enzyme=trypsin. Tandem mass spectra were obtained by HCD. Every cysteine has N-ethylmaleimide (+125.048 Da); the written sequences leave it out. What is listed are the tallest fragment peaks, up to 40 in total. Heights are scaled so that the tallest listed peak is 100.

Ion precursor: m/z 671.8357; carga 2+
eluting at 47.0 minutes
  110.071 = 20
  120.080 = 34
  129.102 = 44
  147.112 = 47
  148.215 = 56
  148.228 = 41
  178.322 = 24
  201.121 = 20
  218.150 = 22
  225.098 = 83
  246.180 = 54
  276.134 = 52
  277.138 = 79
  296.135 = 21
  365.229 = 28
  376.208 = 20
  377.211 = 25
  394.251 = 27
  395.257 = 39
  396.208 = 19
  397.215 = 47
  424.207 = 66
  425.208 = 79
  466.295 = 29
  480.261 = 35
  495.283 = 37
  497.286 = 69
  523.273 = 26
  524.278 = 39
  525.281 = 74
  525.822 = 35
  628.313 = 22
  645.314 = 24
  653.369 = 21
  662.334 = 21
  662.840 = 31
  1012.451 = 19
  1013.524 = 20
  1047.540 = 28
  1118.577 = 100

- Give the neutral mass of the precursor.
  In daltons, 1341.657, from (m/z − 1.00728) × 2.

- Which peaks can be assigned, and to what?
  [(110.071, "imm H"), (129.102, "y1-H2O"), (147.112, "y1"), (201.121, "y2-NH3"), (218.150, "y2"), (225.098, "b2"), (296.135, "b3"), (524.278, "y9^2"), (662.840, "parent-H2O^2"), (1012.451, "b9"), (1047.540, "y9"), (1118.577, "y10")]

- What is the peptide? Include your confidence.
  SHAEIMDEVIAK
Confidence: confident

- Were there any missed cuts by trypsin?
  Missed sites: 0.

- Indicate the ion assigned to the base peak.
  m/z 1118.577 is identified as y10, representing the last 10 residues (AEIMDEVIAK), charge 1+.

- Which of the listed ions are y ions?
  y1, y2, y9 and y10.

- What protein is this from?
  Nucleolar protein 14 (Rt10032_c18g5992, A0A511KPW8, Rhodotorula toruloides), residues 214 to 225 (not unique: other genes encoding it, 3).